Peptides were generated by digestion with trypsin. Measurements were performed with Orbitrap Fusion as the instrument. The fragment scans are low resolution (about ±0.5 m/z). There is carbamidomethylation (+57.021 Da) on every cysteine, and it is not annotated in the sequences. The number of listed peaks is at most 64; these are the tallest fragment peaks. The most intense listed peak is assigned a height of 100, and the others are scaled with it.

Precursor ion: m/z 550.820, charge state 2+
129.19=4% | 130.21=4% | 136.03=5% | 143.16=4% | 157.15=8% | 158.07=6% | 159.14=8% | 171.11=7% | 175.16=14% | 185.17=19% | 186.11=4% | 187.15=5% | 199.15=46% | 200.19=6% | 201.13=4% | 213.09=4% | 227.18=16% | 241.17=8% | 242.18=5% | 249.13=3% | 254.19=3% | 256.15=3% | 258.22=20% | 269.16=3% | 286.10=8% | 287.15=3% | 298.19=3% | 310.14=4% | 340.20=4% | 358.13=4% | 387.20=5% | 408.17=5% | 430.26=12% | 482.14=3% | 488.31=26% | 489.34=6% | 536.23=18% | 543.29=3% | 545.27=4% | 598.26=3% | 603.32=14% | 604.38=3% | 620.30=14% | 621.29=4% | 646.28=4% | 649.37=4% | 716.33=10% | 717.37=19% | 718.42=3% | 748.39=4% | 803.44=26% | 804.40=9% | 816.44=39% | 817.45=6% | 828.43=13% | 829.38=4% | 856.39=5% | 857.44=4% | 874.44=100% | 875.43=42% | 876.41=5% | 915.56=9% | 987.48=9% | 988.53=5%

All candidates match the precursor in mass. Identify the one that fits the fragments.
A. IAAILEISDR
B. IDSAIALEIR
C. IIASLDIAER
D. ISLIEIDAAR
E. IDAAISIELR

IIASLDIAER, choice C. The b and y ion matches total 6 for A, 4 for B, 9 for C, 4 for D and 2 for E.

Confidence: very high, 99%
Fragment annotation:
157.15  y1-H2O
175.16  y1
199.15  a2
227.18  b2
286.10  y2-H2O
298.19  b3
358.13  y3-NH3
488.31  y4
489.34  y4 isotope
603.32  y5
604.38  y5 isotope
716.33  y6
803.44  y7
804.40  y7 isotope
856.39  y8-H2O
874.44  y8
875.43  y8 isotope
987.48  y9
988.53  y9 isotope